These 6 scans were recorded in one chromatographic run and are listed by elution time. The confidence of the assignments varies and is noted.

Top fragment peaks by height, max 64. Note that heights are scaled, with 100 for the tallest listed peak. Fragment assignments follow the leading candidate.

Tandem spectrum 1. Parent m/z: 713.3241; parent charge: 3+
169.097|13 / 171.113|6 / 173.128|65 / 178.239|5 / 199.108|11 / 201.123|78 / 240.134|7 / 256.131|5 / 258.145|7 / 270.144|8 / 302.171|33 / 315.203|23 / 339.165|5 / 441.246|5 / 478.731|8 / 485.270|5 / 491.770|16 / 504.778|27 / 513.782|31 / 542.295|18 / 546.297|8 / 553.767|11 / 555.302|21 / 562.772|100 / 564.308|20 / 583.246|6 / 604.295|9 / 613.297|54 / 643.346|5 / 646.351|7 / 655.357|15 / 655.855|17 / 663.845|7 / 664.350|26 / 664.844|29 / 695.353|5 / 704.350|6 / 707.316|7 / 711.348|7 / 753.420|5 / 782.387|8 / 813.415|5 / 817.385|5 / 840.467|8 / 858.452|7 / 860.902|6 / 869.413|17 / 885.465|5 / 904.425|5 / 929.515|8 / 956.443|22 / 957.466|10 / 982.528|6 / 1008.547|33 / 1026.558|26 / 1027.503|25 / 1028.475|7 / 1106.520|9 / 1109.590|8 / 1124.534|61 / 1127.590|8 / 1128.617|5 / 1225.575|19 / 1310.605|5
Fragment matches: no ion series assigned
Rank 1: no reliable match

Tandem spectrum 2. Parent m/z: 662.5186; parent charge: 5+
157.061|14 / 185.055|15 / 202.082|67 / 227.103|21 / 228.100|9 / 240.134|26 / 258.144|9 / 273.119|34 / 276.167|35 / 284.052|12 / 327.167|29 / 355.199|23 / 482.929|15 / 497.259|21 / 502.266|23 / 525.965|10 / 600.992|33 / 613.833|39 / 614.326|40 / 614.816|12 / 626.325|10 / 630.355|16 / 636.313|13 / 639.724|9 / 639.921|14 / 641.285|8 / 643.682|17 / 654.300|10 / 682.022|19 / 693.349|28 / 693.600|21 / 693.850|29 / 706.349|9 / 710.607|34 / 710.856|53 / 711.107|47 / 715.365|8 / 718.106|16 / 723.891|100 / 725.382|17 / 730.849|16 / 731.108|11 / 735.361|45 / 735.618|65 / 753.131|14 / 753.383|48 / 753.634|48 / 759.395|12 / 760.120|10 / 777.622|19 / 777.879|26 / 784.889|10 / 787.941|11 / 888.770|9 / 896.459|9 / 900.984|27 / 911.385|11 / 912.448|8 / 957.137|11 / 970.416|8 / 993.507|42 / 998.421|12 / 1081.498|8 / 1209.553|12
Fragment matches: 185.055 b2-17, 202.082 b2, 273.119 b3, 276.167 y2, 355.199 int. PEK, 482.929 y12^3+, 497.259 y8^2+, 502.266 y4, 600.992 y15^3+, 630.355 y5, 643.682 y17^3+, 715.365 y12-17^2+, 723.891 y12^2+, 759.395 y6, 787.941 y13^2+, 896.459 y7, 900.984 y15^2+, 993.507 y8
Rank 1: SNAVS(+79.97)PTRNEENGAPEKPVEKPHEKPETR isolated at M+1 [0.45] / SNAVSPT(+79.97)RNEEN(+0.98)GAPEKPVEKPHEKPETR [0.35] / SNAVSPT(+79.97)RN(+0.98)EENGAPEKPVEKPHEKPETR [0.05] / another sequence or form [0.15]
From protein: La-related protein 4 (Larp4, Q8BWW4)
Location: 638-666
Taxon: Mus musculus

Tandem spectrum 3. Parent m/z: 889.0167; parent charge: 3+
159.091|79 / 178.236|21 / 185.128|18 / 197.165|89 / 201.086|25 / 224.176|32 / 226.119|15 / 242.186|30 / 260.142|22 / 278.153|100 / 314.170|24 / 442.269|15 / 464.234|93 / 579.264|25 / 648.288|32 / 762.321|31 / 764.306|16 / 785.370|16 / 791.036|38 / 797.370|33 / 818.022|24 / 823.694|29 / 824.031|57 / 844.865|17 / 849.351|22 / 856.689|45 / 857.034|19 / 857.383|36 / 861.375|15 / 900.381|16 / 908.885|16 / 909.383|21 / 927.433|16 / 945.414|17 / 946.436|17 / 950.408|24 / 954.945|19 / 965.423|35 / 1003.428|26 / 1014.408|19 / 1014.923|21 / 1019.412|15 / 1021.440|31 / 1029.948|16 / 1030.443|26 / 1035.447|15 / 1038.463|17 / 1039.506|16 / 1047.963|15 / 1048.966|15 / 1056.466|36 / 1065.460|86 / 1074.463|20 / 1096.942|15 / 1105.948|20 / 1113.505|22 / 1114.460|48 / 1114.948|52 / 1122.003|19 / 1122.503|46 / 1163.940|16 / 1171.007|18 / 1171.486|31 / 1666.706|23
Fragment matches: 159.091 imm W, 224.176 b2-18, 242.186 b2, 260.142 y2-18, 278.153 y2, 314.170 int. IAE, 442.269 b4, 464.234 y3, 579.264 y4, 648.288 y5-98, 762.321 y6-98, 849.351 y7-98, 950.408 y8-98
Rank 1: KIAELEEERS(+79.97)QGS(+79.97)TSNS(+79.97)DWMK [0.75] / KIAELEEERSQGS(+79.97)T(+79.97)SNS(+79.97)DWMK [0.05] / another sequence or form [0.20]
The doubt is over which residue is modified.

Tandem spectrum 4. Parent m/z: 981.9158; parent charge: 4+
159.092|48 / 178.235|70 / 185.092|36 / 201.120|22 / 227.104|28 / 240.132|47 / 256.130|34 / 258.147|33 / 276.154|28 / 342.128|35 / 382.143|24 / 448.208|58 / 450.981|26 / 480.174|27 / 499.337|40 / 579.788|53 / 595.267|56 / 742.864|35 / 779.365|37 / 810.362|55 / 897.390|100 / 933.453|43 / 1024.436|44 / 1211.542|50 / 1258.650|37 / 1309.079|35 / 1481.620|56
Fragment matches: 159.092 imm W, 185.092 int. SP, 227.104 int. PE, 258.147 y2-18, 276.154 y2, 342.128 int. PED, 448.208 y4, 579.788 b11^2+, 595.267 y5, 810.362 y7, 897.390 y8, 1211.542 y10
Rank 1: KC(+57.02)TIAGVAYGHVPEPEDY(+79.97)GC(+57.02)SPDEWQSSQFGDEK isolated at M+1 [0.30] / KC(+57.02)TIAGVAYGHVPEPEDYGC(+57.02)S(+79.97)PDEWQSSQFGDEK isolated at M+1 [0.20] / another sequence or form [0.50]
The doubt is over which residue is modified.

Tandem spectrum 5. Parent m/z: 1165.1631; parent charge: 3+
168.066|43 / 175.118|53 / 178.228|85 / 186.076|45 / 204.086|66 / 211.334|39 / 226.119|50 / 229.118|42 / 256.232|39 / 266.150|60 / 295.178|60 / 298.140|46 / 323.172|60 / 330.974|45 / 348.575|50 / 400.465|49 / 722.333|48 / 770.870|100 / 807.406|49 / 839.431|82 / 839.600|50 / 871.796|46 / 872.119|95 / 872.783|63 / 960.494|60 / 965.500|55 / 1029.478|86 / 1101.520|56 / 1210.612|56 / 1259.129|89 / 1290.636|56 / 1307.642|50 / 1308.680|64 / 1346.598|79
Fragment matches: 175.118 y1, 229.118 b2, 298.140 b3-18, 722.333 y12^2+, 770.870 y13^2+, 1029.478 y8, 1346.598 y11
Rank 1: LDSMESSETSC(+57.02)RDLSSS(+79.97)PPGPYGQEMYVFR isolated at M+1 [0.15] / LDS(+79.97)MESSETSC(+57.02)RDLSSSPPGPYGQEMYVFR isolated at M+1 [0.05] / LDSMES(+79.97)SETSC(+57.02)RDLSSSPPGPYGQEMYVFR isolated at M+1 [0.05] / LDSMESSETSC(+57.02)RDLS(+79.97)SSPPGPYGQEMYVFR isolated at M+1 [0.05] / another sequence or form [0.70]
The doubt is over which residue is modified.

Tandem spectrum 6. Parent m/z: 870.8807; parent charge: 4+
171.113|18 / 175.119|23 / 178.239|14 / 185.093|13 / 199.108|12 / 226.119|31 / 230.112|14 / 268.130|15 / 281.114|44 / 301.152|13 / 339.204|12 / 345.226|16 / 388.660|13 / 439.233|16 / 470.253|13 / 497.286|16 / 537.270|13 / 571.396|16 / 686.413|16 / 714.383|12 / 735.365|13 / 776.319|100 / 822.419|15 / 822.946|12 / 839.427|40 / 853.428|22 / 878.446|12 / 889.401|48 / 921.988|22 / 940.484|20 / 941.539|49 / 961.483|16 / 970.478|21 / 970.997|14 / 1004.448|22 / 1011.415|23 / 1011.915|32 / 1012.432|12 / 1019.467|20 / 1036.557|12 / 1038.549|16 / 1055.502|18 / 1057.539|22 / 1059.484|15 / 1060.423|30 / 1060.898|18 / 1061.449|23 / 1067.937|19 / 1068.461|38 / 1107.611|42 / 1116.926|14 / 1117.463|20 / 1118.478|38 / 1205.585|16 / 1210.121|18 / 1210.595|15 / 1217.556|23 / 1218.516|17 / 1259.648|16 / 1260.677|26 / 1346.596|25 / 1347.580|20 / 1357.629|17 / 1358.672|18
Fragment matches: 175.119 y1, 345.226 y3, 388.660 b7^2+, 571.396 y5, 686.413 y6, 776.319 b7, 889.401 b8, 941.539 y9, 1004.448 b19^2+, 1011.415 y18-17^2+, 1011.915 y18-17^2+ M+1, 1019.467 y19-98^2+, 1068.461 y19^2+, 1107.611 y11-98, 1205.585 y11
Rank 1: RDTSSNDINGGVEPT(+79.97)PSTVST(+79.97)PS(+79.97)PSADLLGLR [0.20] / RDTSSNDINGGVEPTPSTVS(+79.97)T(+79.97)PS(+79.97)PSADLLGLR [0.10] / RDTSSNDINGGVEPTPS(+79.97)TVST(+79.97)PS(+79.97)PSADLLGLR [0.10] / RDTSSNDINGGVEPT(+79.97)PSTVS(+79.97)TPS(+79.97)PSADLLGLR [0.10] / another sequence or form [0.50]
The doubt is over which residue is modified.

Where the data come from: Source organism: Mus musculus. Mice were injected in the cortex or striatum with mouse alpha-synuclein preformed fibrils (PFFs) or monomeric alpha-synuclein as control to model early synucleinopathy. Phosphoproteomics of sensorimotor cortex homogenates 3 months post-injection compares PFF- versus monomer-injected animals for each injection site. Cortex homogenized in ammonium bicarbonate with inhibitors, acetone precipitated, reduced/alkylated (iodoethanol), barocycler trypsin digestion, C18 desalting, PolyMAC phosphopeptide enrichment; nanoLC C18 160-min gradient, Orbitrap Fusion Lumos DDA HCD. The sample: strain: C57; material: sensorimotor cortex homogenate; treatment: monomeric alpha-synuclein (control); time: 3 months post-injection; extract: phosphopeptide enrichment (PolyMAC). Digest: trypsin. Fragmentation: HCD; instrument: Orbitrap Fusion Lumos.